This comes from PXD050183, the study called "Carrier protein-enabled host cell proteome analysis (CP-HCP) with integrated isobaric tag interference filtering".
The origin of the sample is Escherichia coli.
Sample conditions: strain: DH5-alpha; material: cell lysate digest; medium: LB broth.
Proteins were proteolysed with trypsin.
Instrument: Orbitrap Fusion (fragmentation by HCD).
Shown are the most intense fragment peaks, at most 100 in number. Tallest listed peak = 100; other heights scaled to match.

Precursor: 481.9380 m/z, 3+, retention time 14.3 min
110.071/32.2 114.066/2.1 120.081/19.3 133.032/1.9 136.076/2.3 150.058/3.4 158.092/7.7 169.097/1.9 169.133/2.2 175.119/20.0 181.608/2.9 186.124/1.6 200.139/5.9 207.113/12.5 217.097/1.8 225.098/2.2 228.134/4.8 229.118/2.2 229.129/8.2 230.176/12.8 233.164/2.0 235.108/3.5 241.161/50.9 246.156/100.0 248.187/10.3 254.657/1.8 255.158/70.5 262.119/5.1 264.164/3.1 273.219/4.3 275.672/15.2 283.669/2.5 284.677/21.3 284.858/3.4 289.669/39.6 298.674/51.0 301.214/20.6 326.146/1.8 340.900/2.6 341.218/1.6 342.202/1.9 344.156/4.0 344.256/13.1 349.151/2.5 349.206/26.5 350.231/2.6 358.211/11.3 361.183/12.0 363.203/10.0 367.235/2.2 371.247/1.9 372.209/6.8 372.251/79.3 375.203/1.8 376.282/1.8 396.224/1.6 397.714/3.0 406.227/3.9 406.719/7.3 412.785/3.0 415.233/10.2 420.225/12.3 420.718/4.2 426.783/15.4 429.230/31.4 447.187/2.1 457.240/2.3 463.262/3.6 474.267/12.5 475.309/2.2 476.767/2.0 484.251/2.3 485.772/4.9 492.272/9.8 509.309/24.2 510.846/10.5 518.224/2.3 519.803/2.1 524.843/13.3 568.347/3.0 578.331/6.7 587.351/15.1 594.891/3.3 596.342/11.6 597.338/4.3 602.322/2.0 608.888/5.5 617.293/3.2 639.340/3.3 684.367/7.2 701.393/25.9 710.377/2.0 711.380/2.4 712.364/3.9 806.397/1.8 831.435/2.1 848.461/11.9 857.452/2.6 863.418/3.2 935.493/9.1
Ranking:
1) (tmt)-AAHSFNLLDAR, probability 0.99
Modified residues: a TMT 6/10/11-plex tag on the N-terminus
Elemental formula: C61[13C]4H103N18[15N]O18
Mass error: +6.1 ppm
Bonds covered: 10 of 10
From protein: Glycine--tRNA ligase alpha subunit (glyQ, P67026)
Observed mass: 1442.792 Da
Residues the ladder does not order: none
What each peak is: 246.156: y2; 372.251: b2; 255.158: b3 2+; 298.674: b4 2+; 289.669: b4-H2O 2+; 110.071: H immonium; 429.230: b6 2+; 701.393: y6; 509.309: b3; 301.214: b1; 175.119: y1; 120.081: F immonium; 587.351: y5; 344.256: a2; 207.113: SF-CO internal; 474.267: y4; 420.225: b6-H2O 2+; 361.183: y3; 848.461: y7; 596.342: b4; 363.203: b5-H2O 2+; 935.493: y8; 229.129: y2-NH3; 158.092: y1-NH3; 684.367: y6-NH3; 372.209: b5 2+; 578.331: b4-H2O; 200.139: NL-CO internal; 262.119: FN internal; 485.772: b7 2+; 228.134: NL internal; 273.219: a1; 420.718: b6-NH3 2+; 344.156: y3-NH3; 235.108: SF internal; 568.347: a4; 857.452: b6; 349.151: SFN internal; 457.240: y4-NH3; 225.098: HS internal; 229.118: LD internal; 831.435: y7-NH3; 476.767: b7-H2O 2+; 342.202: y6-H2O 2+; 375.203: FNL internal; 217.097: SF-H2O internal; 341.218: NLL internal